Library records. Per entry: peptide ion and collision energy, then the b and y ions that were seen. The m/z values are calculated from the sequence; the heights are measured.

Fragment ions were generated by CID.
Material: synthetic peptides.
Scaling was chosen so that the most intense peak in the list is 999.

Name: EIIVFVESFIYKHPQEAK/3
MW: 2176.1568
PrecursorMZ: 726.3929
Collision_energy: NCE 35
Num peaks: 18
218.1499 20 y2
243.1339 40 b2
356.2180 40 b3
455.2864 10 b4
572.3038 30 y5
602.3548 10 b5
630.8404 20 y10++
674.3564 50 y11++
701.4232 10 b6
709.3628 90 y6
738.8777 140 y12++
788.4119 340 y13++
803.4374 20 b13++
861.9461 999 y14++
911.4803 460 y15++
968.0223 380 y16++
980.5144 130 b16++
1016.0330 10 b17++

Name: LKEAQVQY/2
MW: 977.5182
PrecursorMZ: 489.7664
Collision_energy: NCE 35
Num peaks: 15
182.0812 420 y1
242.1863 260 b2
310.1397 300 y2
335.2001 40 b6++
371.2289 50 b3
399.2294 320 b7++
409.2082 430 y3
442.2660 200 b4
537.2667 160 y4
570.3246 539 b5
608.3038 40 y5
669.3930 649 b6
737.3464 390 y6
797.4516 999 b7
865.4414 30 y7

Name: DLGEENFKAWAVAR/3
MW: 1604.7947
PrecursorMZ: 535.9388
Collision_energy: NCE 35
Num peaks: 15
229.1183 80 b2
301.6741 10 y5++
345.2245 30 y3
401.2401 10 y7++
415.1823 20 b4
416.2616 50 y4
474.7743 10 y8++
502.7378 20 b9++
595.7775 70 b10++
602.3409 20 y5
631.2960 20 b11++
660.8384 30 y11++
673.3780 10 y6
680.8303 10 b12++
689.3491 999 y12++

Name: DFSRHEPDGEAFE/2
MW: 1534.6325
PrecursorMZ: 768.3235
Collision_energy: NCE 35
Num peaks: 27
295.1288 90 y2
366.1660 30 y3
386.6723 20 b6++
435.1987 30 b7++
492.7121 140 b8++
495.2086 20 y4
506.2358 180 b4
521.2228 80 b9++
552.2300 70 y5
585.7441 679 b10++
593.7598 20 y10++
621.2627 939 b11++
637.2758 130 y11++
643.2947 320 b5
667.2570 30 y6
694.7969 999 b12++
710.8101 360 y12++
772.3373 170 b6
869.3900 70 b7
893.3523 90 y8
984.4170 450 b8
1030.4113 60 y9
1041.4385 70 b9
1170.4811 130 b10
1186.5123 20 y10
1241.5182 150 b11
1273.5443 20 y11

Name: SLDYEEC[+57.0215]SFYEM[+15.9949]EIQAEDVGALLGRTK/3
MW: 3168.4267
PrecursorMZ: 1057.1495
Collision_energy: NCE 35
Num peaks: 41
316.1503 40 b3
408.2585 30 y8++
457.7927 30 y9++
461.2831 50 y4
479.2137 30 b4
515.3062 30 y10++
574.3671 50 y5
579.8275 20 y11++
608.2562 60 b5
615.3461 110 y12++
679.3754 120 y13++
687.4512 50 y6
735.9174 80 y14++
737.2988 120 b6
758.4883 20 y7
800.4387 60 y15++
815.5098 90 y8
873.9564 160 y16++
897.3295 90 b7
914.5782 100 y9
938.4777 390 y17++
984.3615 100 b8
1020.0093 719 y18++
1029.6051 120 y10
1093.5436 400 y19++
1131.4299 80 b9
1137.0596 799 y20++
1158.6477 20 y11
1217.0748 909 y21++
1229.6848 30 y12
1281.5962 999 y22++
1294.4933 60 b10
1346.1174 619 y23++
1357.7434 20 y13
1423.5359 20 b11
1427.6492 260 y24++
1485.1626 370 y25++
1512.1678 10 b26++
1541.7046 10 y26++
1699.6139 20 b13
1940.7565 20 b15